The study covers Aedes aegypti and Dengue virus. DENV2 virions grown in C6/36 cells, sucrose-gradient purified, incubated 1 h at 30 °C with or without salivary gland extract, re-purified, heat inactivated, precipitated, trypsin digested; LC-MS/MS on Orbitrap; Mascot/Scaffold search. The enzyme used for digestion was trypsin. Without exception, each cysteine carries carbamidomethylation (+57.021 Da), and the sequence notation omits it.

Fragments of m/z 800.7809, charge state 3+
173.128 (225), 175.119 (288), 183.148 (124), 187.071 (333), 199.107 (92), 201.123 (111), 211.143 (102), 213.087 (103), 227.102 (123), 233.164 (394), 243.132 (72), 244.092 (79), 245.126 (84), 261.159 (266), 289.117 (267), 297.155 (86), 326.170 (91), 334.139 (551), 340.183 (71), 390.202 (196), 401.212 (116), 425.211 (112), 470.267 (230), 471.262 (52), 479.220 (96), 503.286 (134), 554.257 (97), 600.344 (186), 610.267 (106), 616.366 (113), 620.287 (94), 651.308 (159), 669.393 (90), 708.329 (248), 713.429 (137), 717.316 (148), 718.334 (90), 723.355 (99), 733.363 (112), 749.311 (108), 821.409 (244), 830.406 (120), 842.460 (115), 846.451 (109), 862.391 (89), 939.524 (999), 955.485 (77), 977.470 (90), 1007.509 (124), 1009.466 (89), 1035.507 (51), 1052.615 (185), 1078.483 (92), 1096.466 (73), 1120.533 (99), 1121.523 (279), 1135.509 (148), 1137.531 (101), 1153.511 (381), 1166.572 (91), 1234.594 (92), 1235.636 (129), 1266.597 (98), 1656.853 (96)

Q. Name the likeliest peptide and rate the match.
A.
#1 FLEIIKPFCSILPEIAKPER - high, 99%

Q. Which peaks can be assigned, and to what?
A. y1 (175.119) | a2 (233.164) | b2 (261.159) | internal LPE (340.183) | b3 (390.202) | y3 (401.212) | y8++ (470.267) | b4 (503.286) | y5 (600.344) | b5 (616.366) | y6 (713.429) | y7 (842.460) | y8 (939.524) | y9 (1052.615) | b10 (1235.636) | y14 (1656.853)

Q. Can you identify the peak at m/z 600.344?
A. The ion observed at m/z 600.344 is y5. It represents the last 5 residues (AKPER), charge 1+.

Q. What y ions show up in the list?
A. y1, y3, y5, y6, y7, y8, y9 and y14.

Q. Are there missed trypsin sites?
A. No.